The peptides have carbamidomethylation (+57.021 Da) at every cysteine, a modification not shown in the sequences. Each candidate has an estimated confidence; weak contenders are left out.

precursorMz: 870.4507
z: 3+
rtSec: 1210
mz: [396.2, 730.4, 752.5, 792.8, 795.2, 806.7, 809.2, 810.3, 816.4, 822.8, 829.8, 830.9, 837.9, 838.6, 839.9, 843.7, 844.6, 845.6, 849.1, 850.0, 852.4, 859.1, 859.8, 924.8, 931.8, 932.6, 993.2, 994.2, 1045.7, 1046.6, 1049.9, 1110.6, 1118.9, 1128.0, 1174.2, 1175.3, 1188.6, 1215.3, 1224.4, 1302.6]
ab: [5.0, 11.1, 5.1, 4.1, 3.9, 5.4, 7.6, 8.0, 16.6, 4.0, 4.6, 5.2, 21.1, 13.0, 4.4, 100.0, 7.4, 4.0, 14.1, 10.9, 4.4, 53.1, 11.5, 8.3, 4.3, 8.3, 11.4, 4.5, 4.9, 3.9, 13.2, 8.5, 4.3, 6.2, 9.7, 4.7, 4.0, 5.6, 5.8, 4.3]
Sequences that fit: {"QGGLGVIHKNM[Oxidation]GVEEQADEVQKVK": "90%"}
Mods: oxidation on M11
Theoretical neutral mass: 2608.3279 Da
Error: +0.9 ppm
Intensity explained: 15%
Neutral mass: 2608.330 Da
Order not shown by the fragments: Q1-V6, K9-V13, E14-D18, E19-K24
Identified fragments: 730.4 y6, 1302.6 y11, 924.8 y16++, 993.2 y17++, 1049.9 y18++, 396.2 b5-NH3, 838.6 b16-H2O++

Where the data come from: Sample species: Staphylococcus aureus. The sample: genotype: srtA deletion; treatment: albumin bait; extract: albumin pull-down. The protease here was trypsin. Acquired on LTQ Orbitrap Elite with CID. Low-resolution MS/MS; allow 0.5 m/z on fragment masses.